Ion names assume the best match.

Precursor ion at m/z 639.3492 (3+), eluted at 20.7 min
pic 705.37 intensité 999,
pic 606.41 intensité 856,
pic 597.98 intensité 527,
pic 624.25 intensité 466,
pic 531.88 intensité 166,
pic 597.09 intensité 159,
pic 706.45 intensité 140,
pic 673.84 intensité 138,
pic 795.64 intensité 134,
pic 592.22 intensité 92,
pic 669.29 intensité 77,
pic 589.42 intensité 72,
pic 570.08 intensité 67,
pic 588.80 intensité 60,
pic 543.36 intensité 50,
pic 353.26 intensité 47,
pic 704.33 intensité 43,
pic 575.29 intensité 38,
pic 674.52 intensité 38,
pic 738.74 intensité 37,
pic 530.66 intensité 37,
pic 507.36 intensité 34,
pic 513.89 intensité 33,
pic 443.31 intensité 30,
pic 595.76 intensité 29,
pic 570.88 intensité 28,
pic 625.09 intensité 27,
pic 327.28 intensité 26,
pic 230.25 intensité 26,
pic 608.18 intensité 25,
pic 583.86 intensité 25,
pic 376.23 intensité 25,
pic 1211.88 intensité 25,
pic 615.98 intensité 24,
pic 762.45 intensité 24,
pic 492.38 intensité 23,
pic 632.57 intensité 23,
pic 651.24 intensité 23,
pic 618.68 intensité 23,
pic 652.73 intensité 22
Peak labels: y1 at 376.23; y2 at 507.36; y3 at 608.18; y4 at 705.37; y4 2+ at 353.26; y5 2+ at 531.88; y6 2+ at 595.76; y7 2+ at 624.25; y8 2+ at 673.84; y9 2+ at 738.74; y10 2+ at 795.64; b2 at 327.28; b4 at 570.08; b5 at 669.29; b8 2+ at 606.41; b5-H2O at 651.24; b8-H2O 2+ at 597.09; y4 iso1 at 706.45
Proposed peptide: YYNEVGQK[TMT6plex]PTMK[TMT6plex] (confidence 0.99)
PTMs: a TMT 6/10/11-plex tag on K8 and a TMT 6/10/11-plex tag on K12
Error: -1.1 ppm
Explained intensity: 73%
Protein match: Ferrochelatase, mitochondrial (Fech, P22315)
Position in protein: 208-219
Protein's organism: Mus musculus
Order not shown by the fragments: none

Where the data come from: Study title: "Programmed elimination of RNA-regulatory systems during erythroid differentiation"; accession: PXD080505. Species in the dataset: Homo sapiens and Mus musculus. Conditions of this sample: material: sorted blood reticulocytes; method: TMT multiplexed, SPS-MS3 with FAIMS; fraction: BPRP fraction 07. Protease: trypsin. The method of fragmentation was CID. Fragments were measured at unit resolution, so match them within 0.5 m/z.